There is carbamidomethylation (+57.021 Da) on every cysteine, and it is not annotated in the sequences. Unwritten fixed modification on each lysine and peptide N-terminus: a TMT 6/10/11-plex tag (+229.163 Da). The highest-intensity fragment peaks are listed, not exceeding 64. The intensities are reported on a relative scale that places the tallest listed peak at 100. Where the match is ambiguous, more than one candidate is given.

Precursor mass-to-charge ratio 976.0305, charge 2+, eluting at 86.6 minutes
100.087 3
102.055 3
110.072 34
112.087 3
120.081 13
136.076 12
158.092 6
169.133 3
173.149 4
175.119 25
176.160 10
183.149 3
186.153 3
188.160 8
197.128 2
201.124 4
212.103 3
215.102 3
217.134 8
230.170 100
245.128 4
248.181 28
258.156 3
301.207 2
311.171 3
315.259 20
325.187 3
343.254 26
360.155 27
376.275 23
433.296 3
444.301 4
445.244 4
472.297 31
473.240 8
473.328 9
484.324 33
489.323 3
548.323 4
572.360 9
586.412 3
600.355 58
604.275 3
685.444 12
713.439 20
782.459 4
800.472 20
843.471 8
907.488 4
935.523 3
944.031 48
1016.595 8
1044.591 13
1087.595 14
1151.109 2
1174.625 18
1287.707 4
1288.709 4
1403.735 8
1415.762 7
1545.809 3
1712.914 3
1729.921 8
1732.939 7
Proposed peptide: LEQISPFPFDLIM[Oxidation]R
Posterior probability: 99%
Molecular formula: C88[13C]4H144N19[15N]O24S
Error: -1.2 ppm
Backbone bonds with an ion: 9 of 13
Explained peaks: 102.06 imm. E, 112.09 imm. R-NH3, 120.08 imm. F, 158.09 y1-NH3, 175.12 y1, 230.17 tag ion, 258.16 y2-CH4SO, 315.26 a1, 343.25 b1, 360.16 PFD internal, 444.30 a2, 445.24 ISPF internal, 472.30 b2, 473.24 PFDL internal, 484.32 y4-CH4SO, 548.32 y4, 572.36 a3, 600.36 b3, 604.28 PFPFD internal, 685.44 a4, 713.44 b4, 782.46 b5-H2O, 800.47 b5, 843.47 y7-CH4SO, 944.03 prec-CH4SO++, 1016.60 a7, 1044.59 b7, 1087.60 y9-CH4SO, 1174.63 y10-CH4SO, 1287.71 y11-CH4SO, 1288.71 b9, 1403.74 b10, 1415.76 y12-CH4SO

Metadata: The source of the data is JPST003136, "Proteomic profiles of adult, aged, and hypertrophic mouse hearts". Organism of origin: Mus musculus. Left ventricles homogenized and sonicated, trypsin digested, TMT 10-plex labelled, high-pH reversed-phase fractionated; nanoLC on Easy-nLC, 120 min gradient, Q-Exactive HF DDA top 15. Recorded for this sample: strain: C57BL/6J; material: heart left ventricle. The enzyme used for digestion was trypsin. These are HCD spectra.